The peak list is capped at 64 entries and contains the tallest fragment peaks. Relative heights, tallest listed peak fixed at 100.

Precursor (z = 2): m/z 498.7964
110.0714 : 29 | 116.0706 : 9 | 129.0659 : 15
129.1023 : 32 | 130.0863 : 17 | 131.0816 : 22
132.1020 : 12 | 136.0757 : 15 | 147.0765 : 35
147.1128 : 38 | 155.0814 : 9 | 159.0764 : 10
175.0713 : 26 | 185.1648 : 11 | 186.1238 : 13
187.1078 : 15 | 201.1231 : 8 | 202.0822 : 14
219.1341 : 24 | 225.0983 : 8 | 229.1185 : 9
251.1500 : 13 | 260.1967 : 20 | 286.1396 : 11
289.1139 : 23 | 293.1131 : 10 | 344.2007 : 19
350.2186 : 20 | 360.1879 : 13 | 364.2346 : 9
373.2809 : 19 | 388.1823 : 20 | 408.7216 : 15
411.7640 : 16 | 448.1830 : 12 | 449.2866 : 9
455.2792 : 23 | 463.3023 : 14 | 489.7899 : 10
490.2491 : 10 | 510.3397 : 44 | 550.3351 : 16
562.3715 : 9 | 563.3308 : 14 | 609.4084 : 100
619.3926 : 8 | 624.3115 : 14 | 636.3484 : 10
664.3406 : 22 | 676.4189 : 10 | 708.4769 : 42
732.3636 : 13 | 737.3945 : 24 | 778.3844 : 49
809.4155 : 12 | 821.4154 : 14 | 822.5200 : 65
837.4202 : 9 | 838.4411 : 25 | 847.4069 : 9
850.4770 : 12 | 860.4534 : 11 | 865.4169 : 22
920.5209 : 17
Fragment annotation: y1 = 147.1128; y2 = 260.1967; y3 = 373.2809; y4 = 510.3397; y5 = 609.4084; y6 = 708.4769; y7 = 822.5200; y7++ = 411.7640; y8++ = 455.2792; b2 = 175.0713; b3 = 289.1139; b4 = 388.1823; b6 = 624.3115; b7 = 737.3945; b8 = 850.4770; y1-H2O = 129.1023; y1-NH3 = 130.0863; a2 = 147.0765; a4 = 360.1879; p-H2O++ = 489.7899; int(SN) = 202.0822; int(HL) = 251.1500; int(VHL) = 350.2186; int(HLI) = 364.2346; int(VVHL) = 449.2866; int(VHLI) = 463.3023; Imm-H = 110.0714
ID: SSNVVHLIK (prob. 99%)
Modifications: none | Theoretical neutral mass: 995.5764 Da | Mass error: +1.9 ppm | Share of listed intensity explained: 57% | Cleavages seen: 8 of 8 | Observed mass: 995.578 Da | Stretches of unproven order: none

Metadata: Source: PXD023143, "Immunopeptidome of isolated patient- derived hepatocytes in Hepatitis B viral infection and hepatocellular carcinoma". Species sampled: Homo sapiens. Conditions of this sample: extract: HLA-I bound peptides (immunoprecipitation). Was there a digestion step? No, the peptides were measured without protease treatment. Instrument: Orbitrap Fusion Lumos, HCD.